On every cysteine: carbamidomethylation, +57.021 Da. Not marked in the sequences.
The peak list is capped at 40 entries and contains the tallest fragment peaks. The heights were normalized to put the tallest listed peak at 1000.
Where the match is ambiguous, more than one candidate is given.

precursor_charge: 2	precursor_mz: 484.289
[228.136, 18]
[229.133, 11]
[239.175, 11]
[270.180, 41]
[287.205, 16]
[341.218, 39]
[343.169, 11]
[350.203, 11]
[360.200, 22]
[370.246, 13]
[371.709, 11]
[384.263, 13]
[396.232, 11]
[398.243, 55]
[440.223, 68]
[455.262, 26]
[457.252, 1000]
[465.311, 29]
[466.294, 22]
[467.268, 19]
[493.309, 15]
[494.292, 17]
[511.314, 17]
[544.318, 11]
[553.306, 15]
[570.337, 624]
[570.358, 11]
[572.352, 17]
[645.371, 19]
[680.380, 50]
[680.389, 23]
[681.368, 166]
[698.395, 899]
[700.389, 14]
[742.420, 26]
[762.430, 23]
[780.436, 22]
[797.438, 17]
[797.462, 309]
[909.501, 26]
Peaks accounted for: {"360.200": "y3 +NAR", "457.252": "y4 +P", "229.133": "y4^2", "570.337": "y5 +I", "698.395": "y6 +Q", "797.462": "y7 +V", "270.180": "b3 +GLV", "398.243": "b4 +Q", "343.169": "y3-17", "440.223": "y4-17", "553.306": "y5-17", "681.368": "y6-17", "780.436": "y7-17", "493.309": "b5-18", "494.292": "b5-17", "370.246": "a4", "228.136": "VQ internal", "341.218": "LVQ internal"}
Candidate peptides:
1) GLVQIPNAR 99%
Calculated mass: 966.5611 Da
Share of listed intensity explained: 89%
Bond coverage: 5 of 8
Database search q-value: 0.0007
Protein: Virion protein (A0A6M4B7P5)
Residues the ladder does not order: G1-L2, N7-R9

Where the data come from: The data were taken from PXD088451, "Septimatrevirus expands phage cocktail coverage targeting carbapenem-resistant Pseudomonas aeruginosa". Proteins extracted in SDT buffer at 95°C, FASP digestion with trypsin, peptides extracted with formic acid/acetonitrile into PEG-preloaded vials; nanoLC (RSLC, 2-column, 108 min) DDA on timsTOF HT. Protease for the digest: trypsin. Data were collected on timsTOF HT.